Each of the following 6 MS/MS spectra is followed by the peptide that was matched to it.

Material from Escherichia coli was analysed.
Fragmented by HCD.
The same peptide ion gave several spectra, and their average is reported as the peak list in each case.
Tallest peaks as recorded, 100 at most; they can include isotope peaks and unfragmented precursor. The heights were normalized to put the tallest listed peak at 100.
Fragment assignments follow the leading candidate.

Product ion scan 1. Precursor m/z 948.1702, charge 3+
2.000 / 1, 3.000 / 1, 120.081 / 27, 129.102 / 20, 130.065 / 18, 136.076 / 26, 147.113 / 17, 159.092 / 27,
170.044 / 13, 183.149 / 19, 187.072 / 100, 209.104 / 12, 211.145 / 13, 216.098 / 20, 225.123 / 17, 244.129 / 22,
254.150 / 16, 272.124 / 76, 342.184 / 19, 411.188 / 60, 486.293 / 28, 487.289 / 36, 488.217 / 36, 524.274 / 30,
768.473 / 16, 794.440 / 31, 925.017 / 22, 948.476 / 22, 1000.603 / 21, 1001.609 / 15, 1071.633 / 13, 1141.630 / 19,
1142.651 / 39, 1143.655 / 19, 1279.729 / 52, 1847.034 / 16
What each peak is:
y1 +K	147.113
y9	1000.603
y10 +A	1071.633
y11 +A	1142.651
y17	1847.034
b2 +Q[-17.0265]L	225.123
b4 +GE	411.188
b5 +L	524.274
y1-H2O	129.102
a3	254.150
int. PMI	342.184
immonium Y	136.076
immonium W	159.092
y9 M+1	1001.609
y11 M+1	1143.655
Leading candidate: Q[-17.0265]LGELASQWPMIYTVAAGPLRPLGYK - highly likely
Modified residues: cyclisation to pyroglutamate on Q1
Backbone bonds with an ion: 8 of 25
From protein: Fructoselysine 6-phosphate deglycase (frlB, P0AC00)
Residues the ladder does not order: Q1-L2, G3-E4, A6-W9, P10-V15, G18-Y25

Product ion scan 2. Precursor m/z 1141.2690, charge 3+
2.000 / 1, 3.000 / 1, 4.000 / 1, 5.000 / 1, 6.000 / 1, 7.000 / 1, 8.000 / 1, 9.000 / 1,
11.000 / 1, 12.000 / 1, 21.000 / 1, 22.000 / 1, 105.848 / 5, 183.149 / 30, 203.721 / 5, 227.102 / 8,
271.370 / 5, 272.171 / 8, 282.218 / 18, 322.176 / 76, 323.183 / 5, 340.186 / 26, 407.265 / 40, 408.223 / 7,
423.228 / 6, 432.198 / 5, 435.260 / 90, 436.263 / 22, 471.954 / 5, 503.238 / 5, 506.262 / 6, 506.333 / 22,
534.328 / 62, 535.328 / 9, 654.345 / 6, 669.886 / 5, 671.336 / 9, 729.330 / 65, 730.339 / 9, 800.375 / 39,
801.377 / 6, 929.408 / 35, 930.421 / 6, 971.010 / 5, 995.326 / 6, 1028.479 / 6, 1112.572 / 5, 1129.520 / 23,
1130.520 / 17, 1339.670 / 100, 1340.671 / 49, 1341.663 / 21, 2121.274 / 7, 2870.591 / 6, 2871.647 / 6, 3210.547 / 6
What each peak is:
y2 +PR	272.171
y3 +C[+57.0215]	432.198
y4 +A	503.238
y6 +PE	729.330
y7 +A	800.375
y8 +E	929.408
y9 +V	1028.479
y10 +T	1129.520
y12 +PI	1339.670
b3 +Q[-17.0265]LP	322.176
b4 +L	435.260
b5 +V	534.328
a4	407.265
a5	506.333
int. PE	227.102
int. PEI	340.186
int. PLVQP	535.328
b3 M+1	323.183
b4 M+1	436.263
y6 M+1	730.339
y7 M+1	801.377
y8 M+1	930.421
y10 M+1	1130.520
y12 M+1	1340.671
y12 M+2	1341.663
Leading candidate: Q[-17.0265]LPLVQPEIVPVGATIDDTLPITVEAPEAC[+57.0215]PR - highly likely
Modified residues: cyclisation to pyroglutamate on Q1 and carbamidomethylation on C30
Backbone bonds with an ion: 12 of 31
From protein: Phenylalanine--tRNA ligase beta subunit (pheT, P07395)
Residues the ladder does not order: Q1-P3, Q6-L20, P21-I22, P27-E28, P31-R32

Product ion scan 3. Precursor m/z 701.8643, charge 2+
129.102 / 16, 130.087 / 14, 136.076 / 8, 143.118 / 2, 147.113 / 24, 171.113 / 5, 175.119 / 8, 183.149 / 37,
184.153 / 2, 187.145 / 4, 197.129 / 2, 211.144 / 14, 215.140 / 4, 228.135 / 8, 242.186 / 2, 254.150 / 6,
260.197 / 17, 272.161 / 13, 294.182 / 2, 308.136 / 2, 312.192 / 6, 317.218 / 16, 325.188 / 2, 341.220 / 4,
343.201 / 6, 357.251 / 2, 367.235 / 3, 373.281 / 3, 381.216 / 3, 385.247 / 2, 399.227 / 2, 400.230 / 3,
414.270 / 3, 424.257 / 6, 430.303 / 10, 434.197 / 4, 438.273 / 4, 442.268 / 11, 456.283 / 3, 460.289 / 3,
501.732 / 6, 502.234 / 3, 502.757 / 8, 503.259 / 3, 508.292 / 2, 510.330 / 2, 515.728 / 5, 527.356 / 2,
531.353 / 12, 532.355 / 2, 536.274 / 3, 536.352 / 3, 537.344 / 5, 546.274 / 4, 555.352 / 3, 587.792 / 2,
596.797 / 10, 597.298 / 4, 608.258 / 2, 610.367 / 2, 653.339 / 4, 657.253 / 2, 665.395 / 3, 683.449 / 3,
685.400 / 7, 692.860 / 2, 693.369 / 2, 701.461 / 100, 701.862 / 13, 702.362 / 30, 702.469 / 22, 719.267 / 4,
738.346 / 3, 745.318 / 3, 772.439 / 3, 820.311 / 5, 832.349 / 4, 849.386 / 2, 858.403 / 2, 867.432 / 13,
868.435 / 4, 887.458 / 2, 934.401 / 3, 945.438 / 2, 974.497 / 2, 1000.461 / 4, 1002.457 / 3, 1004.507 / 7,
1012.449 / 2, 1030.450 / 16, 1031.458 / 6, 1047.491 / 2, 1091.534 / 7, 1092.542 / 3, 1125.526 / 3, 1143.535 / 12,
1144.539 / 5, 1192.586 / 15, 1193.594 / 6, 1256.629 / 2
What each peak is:
y1 +K	147.113
y2 +I	260.197
y3 +L	373.281
y5 +EY	665.395
y8 +HSD	1004.507
y8^2	502.757
y9 +S	1091.534
y9^2	546.274
y10 +T	1192.586
y10^2	596.797
y11^2 +I	653.339
b2 +PI	211.144
b3 +T	312.192
b4 +S	399.227
b7 +HSD	738.346
b8^2 +E	434.197
b9 +Y	1030.450
b9^2	515.728
b10 +L	1143.535
b11 +I	1256.629
y1-H2O	129.102
y1-NH3	130.087
y2-H2O	242.186
y10-H2O^2	587.792
b3-H2O	294.182
b4-H2O	381.216
b9-H2O	1012.449
b10-H2O	1125.526
a2	183.149
a9	1002.457
parent-H2O^2	692.860
parent^2	701.862
int. IT-CO	187.145
int. IT-H2O	197.129
int. IT	215.140
immonium Y	136.076
a2 M+1	184.153
y8^2 M+1	503.259
y10^2 M+1	597.298
parent-H2O^2 M+1	693.369
b9 M+1	1031.458
y9 M+1	1092.542
b10 M+1	1144.539
y10 M+1	1193.594
Leading candidate: PITSHSDEYLIK - almost certain
Modified residues: none
Backbone bonds with an ion: 9 of 11
From protein: Hydrogenase-2 large chain (hybC, P0ACE0)
Residues the ladder does not order: H5-D7

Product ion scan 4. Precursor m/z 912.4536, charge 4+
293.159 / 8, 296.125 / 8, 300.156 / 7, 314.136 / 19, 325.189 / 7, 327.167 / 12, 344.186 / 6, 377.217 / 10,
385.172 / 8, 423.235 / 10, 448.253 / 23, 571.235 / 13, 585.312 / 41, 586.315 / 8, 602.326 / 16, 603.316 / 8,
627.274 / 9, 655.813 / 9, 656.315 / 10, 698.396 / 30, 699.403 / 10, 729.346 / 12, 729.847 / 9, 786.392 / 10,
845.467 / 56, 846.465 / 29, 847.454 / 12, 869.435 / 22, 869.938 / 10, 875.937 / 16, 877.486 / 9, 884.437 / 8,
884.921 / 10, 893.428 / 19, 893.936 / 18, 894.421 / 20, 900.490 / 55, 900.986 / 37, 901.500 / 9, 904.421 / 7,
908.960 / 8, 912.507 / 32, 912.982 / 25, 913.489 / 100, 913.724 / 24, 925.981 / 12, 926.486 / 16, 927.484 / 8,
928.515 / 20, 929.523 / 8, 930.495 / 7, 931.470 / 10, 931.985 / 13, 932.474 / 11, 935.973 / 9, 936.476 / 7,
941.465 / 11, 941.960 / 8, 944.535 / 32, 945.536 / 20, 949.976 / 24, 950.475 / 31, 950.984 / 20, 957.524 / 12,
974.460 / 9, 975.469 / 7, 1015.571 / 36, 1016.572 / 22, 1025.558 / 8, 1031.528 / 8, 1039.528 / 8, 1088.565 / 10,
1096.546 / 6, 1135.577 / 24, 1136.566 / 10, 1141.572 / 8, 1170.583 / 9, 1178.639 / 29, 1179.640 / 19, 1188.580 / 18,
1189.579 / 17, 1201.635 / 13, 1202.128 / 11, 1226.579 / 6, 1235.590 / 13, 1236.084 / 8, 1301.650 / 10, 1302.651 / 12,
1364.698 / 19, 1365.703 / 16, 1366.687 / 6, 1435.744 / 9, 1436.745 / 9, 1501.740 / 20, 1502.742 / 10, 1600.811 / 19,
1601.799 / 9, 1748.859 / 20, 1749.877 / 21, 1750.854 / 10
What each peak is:
y3 +TTR	377.217
y4 +A	448.253
y5 +H	585.312
y5^2	293.159
y6 +L	698.396
y7 +F	845.467
y7^2	423.235
y8 +V	944.535
y9 +A	1015.571
y10 +Y	1178.639
y12 +GE	1364.698
y13 +A	1435.744
y16 +PTD	1748.859
y17^2 +L	931.470
y23^2	1301.650
b3 +PQT	327.167
b6 +QGD	627.274
b9 +YAI	974.460
b12^2 +AQH	655.813
b13^2 +F	729.346
b16^2 +LTN	893.428
b17^2 +L	949.976
b16-H2O^2	884.437
b16-NH3^2	884.921
b17-NH3^2	941.465
b23-NH3^2	1226.579
int. PTD-H2O	296.125
int. PTD	314.136
int. NLP	325.189
int. PTDA	385.172
int. PTDAGE	571.235
y5 M+1	586.315
b12^2 M+1	656.315
y6 M+1	699.403
b13^2 M+1	729.847
y7 M+1	846.465
y7 M+2	847.454
b16^2 M+1	893.936
y17^2 M+1	931.985
y17^2 M+2	932.474
b17-NH3^2 M+1	941.960
y8 M+1	945.536
b17^2 M+1	950.475
b17^2 M+2	950.984
b9 M+1	975.469
y9 M+1	1016.572
y10 M+1	1179.640
y12 M+1	1365.703
y12 M+2	1366.687
y13 M+1	1436.745
y16 M+1	1749.877
y16 M+2	1750.854
Leading candidate: PQTQGDYAIAQHFLTNLPTDAGEYAVFLHATTR - almost certain
Modified residues: none
Backbone bonds with an ion: 18 of 32
From protein: Lipopolysaccharide heptosyltransferase 1 (waaC, P24173)
Residues the ladder does not order: P1-T3, Q4-D6, Y7-I9, Q11-H12, L14-N16, P18-D20, G22-E23, T31-R33

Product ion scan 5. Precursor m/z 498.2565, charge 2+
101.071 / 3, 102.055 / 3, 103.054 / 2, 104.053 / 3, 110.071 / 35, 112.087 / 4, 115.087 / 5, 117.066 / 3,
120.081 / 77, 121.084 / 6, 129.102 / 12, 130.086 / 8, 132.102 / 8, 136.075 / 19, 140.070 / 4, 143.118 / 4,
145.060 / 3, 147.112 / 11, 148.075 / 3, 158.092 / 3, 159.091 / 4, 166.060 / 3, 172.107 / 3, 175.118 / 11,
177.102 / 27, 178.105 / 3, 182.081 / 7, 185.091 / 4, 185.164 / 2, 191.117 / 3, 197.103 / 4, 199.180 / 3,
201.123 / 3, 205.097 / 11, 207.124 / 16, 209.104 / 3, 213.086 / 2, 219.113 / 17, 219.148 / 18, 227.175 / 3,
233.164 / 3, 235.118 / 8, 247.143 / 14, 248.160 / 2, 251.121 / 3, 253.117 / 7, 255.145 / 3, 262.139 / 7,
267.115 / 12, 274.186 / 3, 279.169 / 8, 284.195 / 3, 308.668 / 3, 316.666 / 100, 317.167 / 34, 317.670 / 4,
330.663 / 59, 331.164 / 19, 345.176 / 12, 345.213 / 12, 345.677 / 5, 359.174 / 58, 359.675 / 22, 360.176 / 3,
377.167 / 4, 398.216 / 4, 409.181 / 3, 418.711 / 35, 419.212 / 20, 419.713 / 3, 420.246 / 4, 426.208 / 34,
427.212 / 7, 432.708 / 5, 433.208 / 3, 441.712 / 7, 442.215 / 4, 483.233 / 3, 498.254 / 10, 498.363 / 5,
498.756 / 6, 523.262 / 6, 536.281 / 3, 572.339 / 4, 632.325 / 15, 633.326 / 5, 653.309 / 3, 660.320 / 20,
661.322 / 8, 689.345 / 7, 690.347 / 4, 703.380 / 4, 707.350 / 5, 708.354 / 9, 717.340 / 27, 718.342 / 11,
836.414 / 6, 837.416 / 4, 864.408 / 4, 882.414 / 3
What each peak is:
y1 +L	132.102
y2 +F	279.169
b2 +Q[-17.0265]T	213.086
b4 +GR	426.208
b5 +P	523.262
b6 +H	660.320
b6^2	330.663
b7 +G	717.340
b7^2	359.174
b8 +F	864.408
b8^2	432.708
b4-NH3	409.181
b4-NH3^2	205.097
a2	185.091
a4	398.216
a6	632.325
a7	689.345
a8	836.414
parent^2	498.254
int. PH-CO	207.124
int. PH	235.118
immonium H	110.071
immonium R-NH3	112.087
immonium F	120.081
immonium F M+1	121.084
b6^2 M+1	331.164
b7^2 M+1	359.675
b7^2 M+2	360.176
b4 M+1	427.212
b8^2 M+1	433.208
parent^2 M+1	498.756
a6 M+1	633.326
b6 M+1	661.322
a7 M+1	690.347
b7 M+1	718.342
a8 M+1	837.416
Leading candidate: Q[-17.0265]TGRPHGFL - almost certain
Modified residues: cyclisation to pyroglutamate on Q1
Backbone bonds with an ion: 6 of 8
From protein: Small ribosomal subunit protein uS14 (rpsN, P0AG59)
Residues the ladder does not order: Q1-T2, G3-R4

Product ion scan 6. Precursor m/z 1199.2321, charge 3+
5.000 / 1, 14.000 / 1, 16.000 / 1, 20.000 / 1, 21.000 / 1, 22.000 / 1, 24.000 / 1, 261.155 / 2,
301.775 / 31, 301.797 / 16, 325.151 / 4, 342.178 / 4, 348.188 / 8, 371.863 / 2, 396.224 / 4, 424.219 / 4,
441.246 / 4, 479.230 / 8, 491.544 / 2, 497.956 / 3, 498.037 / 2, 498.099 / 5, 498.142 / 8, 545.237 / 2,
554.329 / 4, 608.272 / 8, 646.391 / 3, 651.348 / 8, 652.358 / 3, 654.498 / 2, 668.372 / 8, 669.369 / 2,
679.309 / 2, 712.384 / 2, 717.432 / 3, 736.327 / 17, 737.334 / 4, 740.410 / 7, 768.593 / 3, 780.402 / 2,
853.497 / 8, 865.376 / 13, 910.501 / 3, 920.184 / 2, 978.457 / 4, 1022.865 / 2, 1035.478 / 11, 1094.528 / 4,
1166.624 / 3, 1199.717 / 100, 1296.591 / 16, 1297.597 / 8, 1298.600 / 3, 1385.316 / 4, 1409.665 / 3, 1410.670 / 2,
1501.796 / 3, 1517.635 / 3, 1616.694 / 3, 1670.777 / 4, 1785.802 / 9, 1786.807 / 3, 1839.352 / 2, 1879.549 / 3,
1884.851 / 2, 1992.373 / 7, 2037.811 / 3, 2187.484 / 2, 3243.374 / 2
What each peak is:
y2 +NK	261.155
y3 +S	348.188
y4 +M	479.230
y5 +E	608.272
y6 +A	679.309
y7 +G	736.327
y8 +E	865.376
y9 +I	978.457
y10 +G	1035.478
y12 +FN	1296.591
y13 +I	1409.665
y16 +SSS	1670.777
y17 +D	1785.802
y18 +V	1884.851
b3 +QVN	342.178
b4 +V	441.246
b6 +NL	668.372
b8 +EL	910.501
b10 +QQ	1166.624
b3-NH3	325.151
b4-NH3	424.219
b6-NH3	651.348
b6-NH3 M+1	652.358
b6 M+1	669.369
y7 M+1	737.334
y12 M+1	1297.597
y12 M+2	1298.600
y13 M+1	1410.670
y17 M+1	1786.807
Leading candidate: QVNVNLELQQSSQN[+0.9840]QVDSSSIFNGIEGAEMSNK - almost certain
Modified residues: deamidation on N14
Backbone bonds with an ion: 19 of 32
From protein: Periplasmic serine endoprotease DegP (degP, P0C0V0)
Residues the ladder does not order: Q1-N3, N5-L6, E7-L8, S11-Q15, F22-N23, N32-K33